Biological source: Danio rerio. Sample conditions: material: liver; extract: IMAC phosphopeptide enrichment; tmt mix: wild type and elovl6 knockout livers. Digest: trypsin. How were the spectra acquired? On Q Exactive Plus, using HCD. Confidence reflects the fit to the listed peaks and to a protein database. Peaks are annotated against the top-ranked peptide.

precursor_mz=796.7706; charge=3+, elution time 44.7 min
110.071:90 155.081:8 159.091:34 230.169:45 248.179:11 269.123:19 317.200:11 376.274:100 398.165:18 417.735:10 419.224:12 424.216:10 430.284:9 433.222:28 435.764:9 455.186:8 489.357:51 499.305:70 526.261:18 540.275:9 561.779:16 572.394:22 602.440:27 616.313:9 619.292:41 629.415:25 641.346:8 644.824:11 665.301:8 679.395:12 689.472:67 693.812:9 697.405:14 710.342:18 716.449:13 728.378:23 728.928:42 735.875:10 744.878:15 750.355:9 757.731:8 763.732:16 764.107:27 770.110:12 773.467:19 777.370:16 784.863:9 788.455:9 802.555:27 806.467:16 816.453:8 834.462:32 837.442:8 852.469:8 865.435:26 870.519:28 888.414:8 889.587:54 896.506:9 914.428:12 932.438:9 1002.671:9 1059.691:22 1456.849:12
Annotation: 376.274 is y1 | 489.357 is y2 | 602.440 is y3 | 689.472 is y4 | 802.555 is y5 | 889.587 is y6 | 1002.671 is y7 | 1059.691 is y8 | 1456.849 is y12 | 728.928 is y12++ | 896.506 is y15++ | 317.200 is b1 | 430.284 is b2 | 932.438 is b6 | 665.301 is b10++ | 693.812 is b11++ | 750.355 is b12++ | 788.455 is y13-H2O++ | 499.305 is b3-H3PO4 | 697.405 is b5-H3PO4 | 777.370 is b5-H2O | 834.462 is b6-H3PO4 | 914.428 is b6-H2O | 417.735 is b6-H3PO4++ | 616.313 is b10-H3PO4++ | 644.824 is b11-H3PO4++ | 744.878 is b13-H3PO4++ | 784.863 is b13-H2O++ | 764.107 is prec-H3PO4+++ | 155.081 is internal-PG | 269.123 is internal-PGN | 398.165 is internal-PGNE | 455.186 is internal-PGNEG | 110.071 is imm(H) | 230.169 is whole tag
Best match: [+229.1629]-SIS[+79.9663]PTHPGNEGLSLSLIK[+229.1629]
Match confidence: 99%
Modifications: a TMT 6/10/11-plex tag on the N-terminus, phosphorylation on S3 and a TMT 6/10/11-plex tag on K18
Molecular formula: C97[13C]8H177N24[15N]2O34P
Theoretical neutral mass: 2387.2867 Da
Share of listed intensity explained: 65%
Cleavages seen: 12 of 17
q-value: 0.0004
Protein match: Prospero homeobox protein 1a isoform X1 (prox1a, A0AC58HM34)
Location: 541-558
Organism: Danio rerio
Neutral mass: 2387.290 Da
Stretches of unproven order: P4-H6, P7-E10